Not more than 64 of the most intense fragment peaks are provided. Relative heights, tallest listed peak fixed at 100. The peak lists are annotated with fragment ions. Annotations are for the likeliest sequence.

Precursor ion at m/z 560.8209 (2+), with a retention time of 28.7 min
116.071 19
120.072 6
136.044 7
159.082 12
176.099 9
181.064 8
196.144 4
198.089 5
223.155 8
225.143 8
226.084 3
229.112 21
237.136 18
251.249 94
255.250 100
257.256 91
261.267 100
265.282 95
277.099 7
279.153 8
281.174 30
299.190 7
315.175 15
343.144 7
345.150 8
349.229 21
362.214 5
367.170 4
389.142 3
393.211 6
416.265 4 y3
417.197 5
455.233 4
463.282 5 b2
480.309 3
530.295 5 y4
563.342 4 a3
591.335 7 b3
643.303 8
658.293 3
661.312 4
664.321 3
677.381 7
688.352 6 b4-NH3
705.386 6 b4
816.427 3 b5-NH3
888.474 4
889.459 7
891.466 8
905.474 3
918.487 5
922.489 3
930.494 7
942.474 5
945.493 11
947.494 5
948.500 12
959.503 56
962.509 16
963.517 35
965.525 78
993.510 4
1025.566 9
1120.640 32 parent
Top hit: (tmtpro)-GTQNQLR, probability 0.85
Calculated mass: 1119.6321 Da
Error: -4.3 ppm
Cleavages seen: 3 of 6
From protein: Zinc finger RNA-binding protein (Zfr, A0A9J7JD48)
Organism: Cricetulus griseus
Observed mass: 1119.627 Da
Order not shown by the fragments: G1-T2, Q5-R7

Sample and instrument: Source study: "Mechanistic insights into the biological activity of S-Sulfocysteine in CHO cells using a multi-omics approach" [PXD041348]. Sample origin: Cricetulus griseus. Sample conditions: run type: fraction series; strain: CHO-K1 GS; material: cells; extract: tryptic peptides, high pH reversed-phase fraction; fraction: fraction 2. Protein cleavage by trypsin. MS/MS acquired on timsTOF Pro.